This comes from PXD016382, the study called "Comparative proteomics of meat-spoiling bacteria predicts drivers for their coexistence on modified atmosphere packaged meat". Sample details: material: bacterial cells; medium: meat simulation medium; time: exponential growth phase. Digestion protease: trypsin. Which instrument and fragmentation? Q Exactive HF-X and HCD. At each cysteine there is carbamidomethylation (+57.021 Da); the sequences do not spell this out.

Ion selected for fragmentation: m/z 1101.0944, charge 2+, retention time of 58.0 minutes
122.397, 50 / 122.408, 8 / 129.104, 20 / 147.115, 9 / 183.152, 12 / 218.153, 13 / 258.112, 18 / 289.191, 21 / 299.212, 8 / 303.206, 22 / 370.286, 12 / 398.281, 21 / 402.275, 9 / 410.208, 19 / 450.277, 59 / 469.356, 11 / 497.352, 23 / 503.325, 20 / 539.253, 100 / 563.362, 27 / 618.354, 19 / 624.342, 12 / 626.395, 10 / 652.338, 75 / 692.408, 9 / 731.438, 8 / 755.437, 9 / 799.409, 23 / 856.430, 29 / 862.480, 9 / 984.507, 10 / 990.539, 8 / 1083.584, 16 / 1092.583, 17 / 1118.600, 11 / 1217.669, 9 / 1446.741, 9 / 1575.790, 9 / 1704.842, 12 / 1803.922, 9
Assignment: KVAVVEENDVQQMIDTLAAK (confidence 99%)
Modified residues: none
Formula: C94H161N25O33S
Monoisotopic mass: 2200.1409 Da
Mass error: +15.1 ppm
Matched intensity: 41%
Backbone bonds with an ion: 16 of 19
Taxon: Carnobacterium maltaromaticum
Precursor neutral mass: 2200.174 Da
Order taken from the database: K1-A3, N8-D9
Fragment assignments:
122.397, 50 = n/a / 122.408, 8 = n/a / 129.104, 20 = y(1)-18 / 147.115, 9 = y(1) / 183.152, 12 = n/a / 218.153, 13 = y(2) / 258.112, 18 = n/a / 289.191, 21 = y(3) / 299.212, 8 = b(3) / 303.206, 22 = n/a / 370.286, 12 = a(4) / 398.281, 21 = b(4) / 402.275, 9 = y(4) / 410.208, 19 = n/a / 450.277, 59 = n/a / 469.356, 11 = a(5) / 497.352, 23 = b(5) / 503.325, 20 = y(5) / 539.253, 100 = n/a / 563.362, 27 = n/a / 618.354, 19 = y(6) / 624.342, 12 = n/a / 626.395, 10 = b(6) / 652.338, 75 = n/a / 692.408, 9 = n/a / 731.438, 8 = y(7) / 755.437, 9 = b(7) / 799.409, 23 = n/a / 856.430, 29 = n/a / 862.480, 9 = y(8) / 984.507, 10 = b(9) / 990.539, 8 = y(9) / 1083.584, 16 = b(10) / 1092.583, 17 = precursor-17^2+ / 1118.600, 11 = y(10) / 1217.669, 9 = y(11) / 1446.741, 9 = y(13) / 1575.790, 9 = y(14) / 1704.842, 12 = y(15) / 1803.922, 9 = n/a